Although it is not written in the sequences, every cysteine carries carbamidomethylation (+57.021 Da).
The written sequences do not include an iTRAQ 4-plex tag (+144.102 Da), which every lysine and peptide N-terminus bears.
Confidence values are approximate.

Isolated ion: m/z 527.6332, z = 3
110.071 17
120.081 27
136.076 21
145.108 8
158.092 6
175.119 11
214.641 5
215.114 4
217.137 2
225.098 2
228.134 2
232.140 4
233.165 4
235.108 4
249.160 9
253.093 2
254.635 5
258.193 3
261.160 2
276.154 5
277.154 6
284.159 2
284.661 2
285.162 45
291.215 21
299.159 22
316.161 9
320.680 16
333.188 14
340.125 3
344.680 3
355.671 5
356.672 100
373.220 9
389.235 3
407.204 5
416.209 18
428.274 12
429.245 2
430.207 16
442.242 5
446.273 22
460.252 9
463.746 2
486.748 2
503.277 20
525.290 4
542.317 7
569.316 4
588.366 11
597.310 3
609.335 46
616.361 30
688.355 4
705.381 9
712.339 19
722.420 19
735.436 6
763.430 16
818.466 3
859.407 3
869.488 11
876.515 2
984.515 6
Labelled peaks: 291.22 y1 | 428.27 y2 | 214.64 y2(2+) | 542.32 y3 | 705.38 y4 | 818.47 y5 | 389.24 b2 | 503.28 b4 | 616.36 b5 | 763.43 b6 | 876.52 b7 | 525.29 y3-17 | 688.36 y4-17 | 344.68 y4-17(2+) | 588.37 a5 | 735.44 a6 | 228.13 int. IGG | 110.07 immonium H | 120.08 immonium F | 136.08 immonium Y | 145.11 whole tag
Leading candidate: MIGGLFIYNHK (0.99)
PTMs: only the fixed ones; Chemical formula: C69[13C]6H117N17[15N]2O16S; Theoretical neutral mass: 1579.8788 Da; Precursor error: -0.7 ppm; Bonds covered: 8 of 10; Protein match: AP-2 complex subunit mu (Ap2m1, P84091); Taxon: Mus musculus; Residues whose order the peaks leave open: M1-I2

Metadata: The origin of the sample is Mus musculus. Sample conditions: material: sperm; itraq mix: Cmtm4 knockout and wild type. Protease for the digest: trypsin. The spectra were recorded on Q Exactive.